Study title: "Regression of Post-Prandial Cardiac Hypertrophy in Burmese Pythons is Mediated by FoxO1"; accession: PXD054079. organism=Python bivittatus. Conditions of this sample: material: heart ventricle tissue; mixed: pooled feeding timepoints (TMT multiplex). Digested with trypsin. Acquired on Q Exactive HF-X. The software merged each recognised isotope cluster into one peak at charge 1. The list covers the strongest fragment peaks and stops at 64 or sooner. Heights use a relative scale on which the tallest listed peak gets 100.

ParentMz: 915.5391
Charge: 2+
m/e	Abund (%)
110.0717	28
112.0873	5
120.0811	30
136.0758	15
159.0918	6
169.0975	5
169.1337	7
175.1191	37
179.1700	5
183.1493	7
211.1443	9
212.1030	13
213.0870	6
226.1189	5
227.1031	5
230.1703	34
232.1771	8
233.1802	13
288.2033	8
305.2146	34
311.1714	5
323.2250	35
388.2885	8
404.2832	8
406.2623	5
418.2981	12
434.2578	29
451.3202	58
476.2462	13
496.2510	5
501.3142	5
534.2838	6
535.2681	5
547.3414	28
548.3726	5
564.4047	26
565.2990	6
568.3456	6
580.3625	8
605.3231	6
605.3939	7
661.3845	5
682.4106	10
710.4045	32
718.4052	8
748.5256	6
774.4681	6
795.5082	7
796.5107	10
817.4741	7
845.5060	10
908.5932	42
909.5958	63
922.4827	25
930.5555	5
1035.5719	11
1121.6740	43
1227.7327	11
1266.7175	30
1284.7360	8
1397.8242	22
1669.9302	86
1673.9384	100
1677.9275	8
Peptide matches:
- (+304.21)-ELYPDLPLPLSIR - firm
Mods: a TMTpro tag on the N-terminus; Mass error: +0.7 ppm; Matched intensity: 29%; Species: Python bivittatus; Order not shown by the fragments: P4-D5, P7-S11
Fragment annotation:
112.0873: imm. R-NH3
136.0758: imm. Y
175.1191: y1
288.2033: y2
305.2146: tag ion
406.2623: a1
434.2578: b1
547.3414: b2
568.3456: y5-NH3
682.4106: a3
710.4045: b3
795.5082: y7
908.5932: y8
922.4827: b5
1035.5719: b6
1266.7175: y11-NH3